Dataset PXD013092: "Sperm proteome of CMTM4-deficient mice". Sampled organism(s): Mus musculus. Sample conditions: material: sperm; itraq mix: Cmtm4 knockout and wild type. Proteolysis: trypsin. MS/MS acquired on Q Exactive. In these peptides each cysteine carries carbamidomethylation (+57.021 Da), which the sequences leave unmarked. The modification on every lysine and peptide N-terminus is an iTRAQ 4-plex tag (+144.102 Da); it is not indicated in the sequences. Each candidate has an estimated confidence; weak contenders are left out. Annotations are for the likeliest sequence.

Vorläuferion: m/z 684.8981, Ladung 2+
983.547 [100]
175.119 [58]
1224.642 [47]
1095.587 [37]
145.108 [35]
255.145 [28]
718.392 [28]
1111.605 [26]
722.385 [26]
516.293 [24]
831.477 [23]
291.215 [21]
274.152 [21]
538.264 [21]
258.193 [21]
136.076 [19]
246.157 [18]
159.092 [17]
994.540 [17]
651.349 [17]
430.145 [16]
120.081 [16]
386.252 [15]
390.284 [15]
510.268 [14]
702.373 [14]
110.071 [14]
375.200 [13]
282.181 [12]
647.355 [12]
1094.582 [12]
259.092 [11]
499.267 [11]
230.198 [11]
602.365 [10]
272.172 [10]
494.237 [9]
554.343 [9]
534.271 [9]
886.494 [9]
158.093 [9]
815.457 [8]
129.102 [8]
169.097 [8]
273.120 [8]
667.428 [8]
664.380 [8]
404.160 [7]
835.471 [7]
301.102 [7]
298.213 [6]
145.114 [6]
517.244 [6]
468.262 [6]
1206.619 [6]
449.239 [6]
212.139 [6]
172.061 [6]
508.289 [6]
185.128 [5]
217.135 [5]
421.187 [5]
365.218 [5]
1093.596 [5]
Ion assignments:
- y1 +R, 175.119
- y2 +P, 272.172
- y4 +PF, 516.293
- y5 +W, 702.373
- y6 +L, 815.457
- y7 +A, 886.494
- y8 +P, 983.547
- y9 +Q, 1111.605
- b1 +L, 258.193
- b2 +Q, 386.252
- b4 +PA, 554.343
- b5 +L, 667.428
- y1-NH3, 158.093
- y2-NH3, 255.145
- y4-NH3, 499.267
- y9-NH3, 1094.582
- a1, 230.198
- int PA, 169.097
- int AL, 185.128
- int PAL, 282.181
- int PALW, 468.262
- imm F, 120.081
- imm W, 159.092
- whole tag, 145.108
Rank 1: LQPALWPFPR
Probability: 0.99
Could also be: nothing close
Elemental formula: C65[13C]3H101N16[15N]O13; Explained intensity: 47%; Bonds covered: 8 of 9; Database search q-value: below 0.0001; Protein: Beta-hexosaminidase subunit beta (Hexb, P20060); Protein positions: 31-40